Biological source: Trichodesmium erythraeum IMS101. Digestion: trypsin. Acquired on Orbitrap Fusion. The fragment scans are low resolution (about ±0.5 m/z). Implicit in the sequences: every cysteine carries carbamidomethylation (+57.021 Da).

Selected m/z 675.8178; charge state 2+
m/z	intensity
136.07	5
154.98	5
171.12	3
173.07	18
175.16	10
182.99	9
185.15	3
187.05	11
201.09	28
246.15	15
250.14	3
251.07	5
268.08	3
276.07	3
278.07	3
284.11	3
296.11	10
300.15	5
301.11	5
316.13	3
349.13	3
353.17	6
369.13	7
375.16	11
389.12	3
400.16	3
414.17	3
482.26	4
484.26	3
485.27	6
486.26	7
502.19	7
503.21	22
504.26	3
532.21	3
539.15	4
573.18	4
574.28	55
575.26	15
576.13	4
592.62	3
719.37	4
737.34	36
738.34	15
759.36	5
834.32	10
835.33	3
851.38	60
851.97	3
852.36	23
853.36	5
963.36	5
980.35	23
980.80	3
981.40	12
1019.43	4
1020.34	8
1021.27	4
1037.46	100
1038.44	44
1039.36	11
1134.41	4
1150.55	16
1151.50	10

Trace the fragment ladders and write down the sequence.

Precursor m/z 675.8178, charge 2+, neutral mass 1349.621 Da.

Series: y; read from: C-terminus; start: water plus a proton (19.018):
y1 175.16: +156.14 = R
y2 246.15: +70.99 = A
y3 375.16: +129.01 = E
y4 503.21: +128.05 = K/Q
y5 574.28: +71.07 = A
y6 737.34: +163.06 = Y
y7 851.38: +114.04 = N
y8 980.35: +128.97 = E
y9 1037.46: +57.11 = G
y10 1150.55: +113.09 = L/I
Difference between MH+ and the last y ion: 200.08 = a gap that could be A + E, or L/I + S, or T + V

Reading, N- to C-terminus: <gap 200.08>LGENYA(K/Q)EAR (unresolved stretches are given as masses). L stands for leucine or isoleucine, which have the same mass.

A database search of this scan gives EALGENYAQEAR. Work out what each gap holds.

200.08 Da is EA, whose residues add up to 200.080.
Whole peptide: calculated 1349.621 Da, measured 1349.621.

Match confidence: 99%
Fragment annotation:
Imm-Y	136.07
a2	173.07
y1	175.16
b2-H2O	182.99
b2	201.09
y2	246.15
b3-H2O	296.11
b4-H2O	353.17
y6 2+	369.13
y3	375.16
b5-H2O	482.26
y4-H2O	485.27
y4-NH3	486.26
y4	503.21
y4 isotope	504.26
y5	574.28
y5 isotope	575.26
y6-H2O	719.37
y6	737.34
y6 isotope	738.34
b7-H2O	759.36
y7-NH3	834.32
y7-NH3 isotope	835.33
y7	851.38
y8-NH3	963.36
y8	980.35
y9-H2O	1019.43
y9-NH3	1020.34
y9-NH3 isotope	1021.27
y9	1037.46
y9 isotope	1038.44
y10	1150.55
y10 isotope	1151.50